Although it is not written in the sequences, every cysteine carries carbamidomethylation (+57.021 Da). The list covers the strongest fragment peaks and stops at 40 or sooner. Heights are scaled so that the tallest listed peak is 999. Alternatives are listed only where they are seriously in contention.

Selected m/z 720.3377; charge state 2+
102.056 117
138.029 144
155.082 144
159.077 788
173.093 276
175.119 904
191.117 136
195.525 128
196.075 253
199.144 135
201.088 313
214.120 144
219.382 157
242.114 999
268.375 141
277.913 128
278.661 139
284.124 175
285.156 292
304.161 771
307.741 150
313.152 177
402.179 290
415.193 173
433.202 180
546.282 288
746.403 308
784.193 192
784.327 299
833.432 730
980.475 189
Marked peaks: 102.056 Imm-E; 155.082 internal-TA-18; 159.077 b2; 173.093 internal-TA; 175.119 y1; 201.088 internal-AE; 242.114 b3-18; 304.161 y2; 313.152 b4-18; 415.193 y3-18; 433.202 y3; 546.282 y4; 746.403 y6; 833.432 y7; 980.475 y8
Candidate: TGTAEM(+15.99)SSILEER
Assignment confidence: near certain, 99%
Molecular formula: C57H98N16O25S
Monoisotopic mass: 1438.6610 Da
Cleavages seen: 8 of 12
Source protein: ATP synthase F(1) complex subunit alpha, mitochondrial (Atp5f1a, Q03265)
Residues whose order the peaks leave open: T1-G2, T3-E5, S8-I9

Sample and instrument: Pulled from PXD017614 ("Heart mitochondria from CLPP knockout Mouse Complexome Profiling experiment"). The sample comes from Mus musculus. Digestion was done with trypsin. Spectrometer: Q Exactive. The peak lists were processed by MaxQuant, which moves fragments of known charge to their 1+ m/z.